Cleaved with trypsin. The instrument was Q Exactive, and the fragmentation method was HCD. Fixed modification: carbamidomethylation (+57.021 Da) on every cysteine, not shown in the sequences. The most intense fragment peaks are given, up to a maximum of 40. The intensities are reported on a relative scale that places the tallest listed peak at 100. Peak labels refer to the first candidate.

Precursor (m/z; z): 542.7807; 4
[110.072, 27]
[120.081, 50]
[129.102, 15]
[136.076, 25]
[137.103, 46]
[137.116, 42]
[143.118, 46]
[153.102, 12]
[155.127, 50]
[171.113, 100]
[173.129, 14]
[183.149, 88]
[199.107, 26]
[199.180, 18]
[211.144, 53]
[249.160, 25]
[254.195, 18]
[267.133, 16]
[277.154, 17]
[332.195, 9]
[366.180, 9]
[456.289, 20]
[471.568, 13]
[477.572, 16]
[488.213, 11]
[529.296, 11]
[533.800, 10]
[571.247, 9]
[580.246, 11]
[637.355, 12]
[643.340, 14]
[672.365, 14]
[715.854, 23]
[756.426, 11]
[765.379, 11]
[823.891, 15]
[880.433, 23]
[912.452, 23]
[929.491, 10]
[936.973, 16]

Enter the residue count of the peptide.
It contains 18 residues.

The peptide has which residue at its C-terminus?
K (lysine).

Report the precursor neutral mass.
That works out to 2167.094 Da: (m/z − 1.00728) × 4.

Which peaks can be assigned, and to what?
171.113 a2 | 155.127 y1 | 137.116 y1-H2O | 110.072 immonium H | 199.107 b2 | 136.076 immonium Y | 715.854 y11²⁺ | 880.433 y14²⁺ | 456.289 y4 | 254.195 y2 | 277.154 y5-H2O²⁺ | 936.973 y15²⁺ | 477.572 y11³⁺ | 823.891 y13²⁺ | 672.365 y6 | 637.355 internal-PPLITD

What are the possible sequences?
TPPLITDYR(+10)EYHTDTTVK(+8)
Probability correct: 99%

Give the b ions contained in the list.
b2.

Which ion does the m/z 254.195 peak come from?
Ion: y2. m/z: 254.195. Corresponds to the last 2 residues (VK), charge 1+.